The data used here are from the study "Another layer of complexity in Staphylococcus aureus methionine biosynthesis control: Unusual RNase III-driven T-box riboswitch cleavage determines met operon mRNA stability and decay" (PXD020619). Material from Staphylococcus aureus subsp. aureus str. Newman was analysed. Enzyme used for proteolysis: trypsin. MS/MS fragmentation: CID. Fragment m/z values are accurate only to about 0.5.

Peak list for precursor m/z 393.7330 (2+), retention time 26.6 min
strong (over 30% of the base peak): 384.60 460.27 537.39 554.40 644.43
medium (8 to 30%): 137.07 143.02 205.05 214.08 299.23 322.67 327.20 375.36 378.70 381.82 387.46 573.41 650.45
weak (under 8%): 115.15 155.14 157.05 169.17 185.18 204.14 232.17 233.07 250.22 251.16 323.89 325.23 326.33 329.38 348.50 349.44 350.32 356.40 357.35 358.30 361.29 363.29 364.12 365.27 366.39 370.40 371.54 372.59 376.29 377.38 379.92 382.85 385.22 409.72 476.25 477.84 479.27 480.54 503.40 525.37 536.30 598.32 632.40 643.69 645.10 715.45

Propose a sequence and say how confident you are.
AAAIAYAK(+8) (confidence 0.98)

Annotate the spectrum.
115.15 [a2] | 137.07 [y1-H2O] | 143.02 [b2] | 155.14 [y1] | 214.08 [b3] | 299.23 [a4] | 322.67 [y6++] | 327.20 [b4] | 384.60 [parent-H2O++] | 460.27 [y4] | 573.41 [y5] | 632.40 [b7] | 644.43 [y6] | 715.45 [y7]

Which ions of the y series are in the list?
y1, y4, y5, y6 and y7.